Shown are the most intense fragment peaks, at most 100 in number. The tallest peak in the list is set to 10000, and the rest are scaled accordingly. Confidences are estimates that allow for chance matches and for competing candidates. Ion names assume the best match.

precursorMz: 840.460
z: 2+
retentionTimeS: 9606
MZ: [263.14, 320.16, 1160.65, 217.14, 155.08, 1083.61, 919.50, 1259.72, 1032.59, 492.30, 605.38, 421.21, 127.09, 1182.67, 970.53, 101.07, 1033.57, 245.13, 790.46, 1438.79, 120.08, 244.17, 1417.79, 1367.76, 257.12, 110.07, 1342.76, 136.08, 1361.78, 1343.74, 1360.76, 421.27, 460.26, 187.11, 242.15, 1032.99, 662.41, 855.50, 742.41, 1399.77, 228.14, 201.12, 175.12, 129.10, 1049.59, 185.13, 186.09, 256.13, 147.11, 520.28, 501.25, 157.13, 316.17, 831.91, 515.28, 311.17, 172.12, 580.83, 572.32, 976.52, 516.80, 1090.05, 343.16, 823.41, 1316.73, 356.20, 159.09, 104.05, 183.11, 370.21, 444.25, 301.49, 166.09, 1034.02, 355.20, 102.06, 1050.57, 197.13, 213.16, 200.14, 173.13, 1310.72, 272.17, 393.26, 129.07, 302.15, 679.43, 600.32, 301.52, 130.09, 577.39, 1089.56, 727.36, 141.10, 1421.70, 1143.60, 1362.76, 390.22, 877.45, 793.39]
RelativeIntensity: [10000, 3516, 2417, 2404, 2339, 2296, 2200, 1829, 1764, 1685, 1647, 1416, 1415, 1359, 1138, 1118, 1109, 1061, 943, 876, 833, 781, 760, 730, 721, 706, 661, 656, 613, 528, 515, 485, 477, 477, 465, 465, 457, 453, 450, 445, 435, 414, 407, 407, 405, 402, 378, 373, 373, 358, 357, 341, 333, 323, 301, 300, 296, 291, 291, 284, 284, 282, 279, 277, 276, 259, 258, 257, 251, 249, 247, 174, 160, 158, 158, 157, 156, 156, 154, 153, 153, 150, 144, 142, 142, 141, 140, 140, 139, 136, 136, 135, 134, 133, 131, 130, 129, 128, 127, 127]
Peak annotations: 166.09: y(1) +F; 263.14: y(2) +P; 320.16: y(3) +G; 421.21: y(4) +T; 520.28: y(5) +V; 185.13: b(2) +AI; 492.30: b(5) +VHA; 605.38: b(6) +I; 662.41: b(7) +G; 790.46: b(8) +Q; 919.50: b(9) +E; 460.26: b(9)++; 1032.59: b(10) +L; 516.80: b(10)++; 1160.65: b(11) +Q; 580.83: b(11)++; 1259.72: b(12) +V; 1360.76: b(13) +T; 1417.79: b(14) +G; 302.15: y(3)-H2O; 572.32: b(11)-NH3++; 1342.76: b(13)-H2O; 1343.74: b(13)-NH3; 1399.77: b(14)-H2O; 157.13: a(2); 577.39: a(6); 127.09: int GP-CO; 155.08: int GP; 173.13: int VT-CO; 183.11: int VT-H2O; 186.09: int GQ; 200.14: int QV-CO; 201.12: int VT; 213.16: int IV; 228.14: int QV; 242.15: int LQ; 256.13: int TGP; 355.20: int VTGP; 370.21: int AIGQ; 101.07: imm. Q; 102.06: imm. E; 110.07: imm. H; 120.08: imm. F; 1361.78: b(13) isotope
Sequences that fit: {"AIVHAIGQELQVTGPF": "99%"}
PTMs: none; Chemical formula: C77H122N20O22; Share of listed intensity explained: 64%; Bond coverage: 12 of 15; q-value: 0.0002; Neutral mass: 1678.905 Da; Specificity: one end was not made by the enzyme

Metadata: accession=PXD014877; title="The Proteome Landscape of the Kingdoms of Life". Recorded for this sample: organism: Gallus gallus; fraction: high-pH fraction 7. Enzyme: trypsin. Peptides were fragmented with HCD and the spectra were recorded on Q Exactive.